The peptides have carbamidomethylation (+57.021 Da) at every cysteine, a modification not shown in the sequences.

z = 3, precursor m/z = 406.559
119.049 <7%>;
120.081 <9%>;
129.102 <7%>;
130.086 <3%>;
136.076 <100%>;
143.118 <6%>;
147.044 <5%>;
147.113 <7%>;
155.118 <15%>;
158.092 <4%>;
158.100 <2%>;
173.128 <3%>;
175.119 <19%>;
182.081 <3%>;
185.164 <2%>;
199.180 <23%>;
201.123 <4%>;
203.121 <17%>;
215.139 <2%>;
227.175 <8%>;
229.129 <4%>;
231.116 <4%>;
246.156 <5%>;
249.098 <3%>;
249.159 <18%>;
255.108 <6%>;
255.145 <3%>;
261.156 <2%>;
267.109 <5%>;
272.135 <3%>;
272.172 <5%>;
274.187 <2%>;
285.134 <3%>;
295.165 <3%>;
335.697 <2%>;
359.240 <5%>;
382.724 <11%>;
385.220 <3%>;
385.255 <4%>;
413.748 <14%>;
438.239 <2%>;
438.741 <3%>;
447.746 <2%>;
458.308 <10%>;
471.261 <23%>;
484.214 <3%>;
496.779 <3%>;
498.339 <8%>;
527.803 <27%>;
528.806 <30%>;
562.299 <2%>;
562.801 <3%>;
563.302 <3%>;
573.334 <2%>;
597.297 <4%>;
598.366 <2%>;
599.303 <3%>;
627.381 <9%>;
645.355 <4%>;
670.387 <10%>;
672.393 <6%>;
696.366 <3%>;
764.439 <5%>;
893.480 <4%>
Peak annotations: [(175.119, "y1 +R"), (246.156, "y2 +A"), (359.240, "y3 +L"), (458.308, "y4 +V"), (573.334, "y5 +D"), (670.387, "y6 +P"), (335.697, "y6++"), (413.748, "y7++ +R"), (471.261, "y8++ +D"), (527.803, "y9++ +L"), (158.092, "y1-NH3"), (229.129, "y2-NH3"), (249.159, "a2"), (272.135, "internal DR"), (385.220, "internal LDR"), (484.214, "internal DRPD"), (136.076, "immonium Y")]
Rank 1: YLDRPDVLAR (0.99)
Elemental formula: C54H88N16O16; Theoretical neutral mass: 1216.6564 Da; Bonds covered: 9 of 9; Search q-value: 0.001; Source protein: Aminopeptidase N (pepN, P04825); Taxon: Escherichia coli; Observed mass: 1216.655 Da; Specificity: one end was not made by the enzyme; Order taken from the database: none

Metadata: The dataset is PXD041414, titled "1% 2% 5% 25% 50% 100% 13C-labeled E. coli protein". The sample derives from Escherichia coli. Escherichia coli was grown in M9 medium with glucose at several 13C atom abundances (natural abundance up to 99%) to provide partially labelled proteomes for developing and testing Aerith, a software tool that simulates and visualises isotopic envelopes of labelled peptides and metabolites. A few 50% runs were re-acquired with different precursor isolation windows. The proteins were cleaved with trypsin. Note that the data were acquired on Orbitrap Fusion with HCD fragmentation.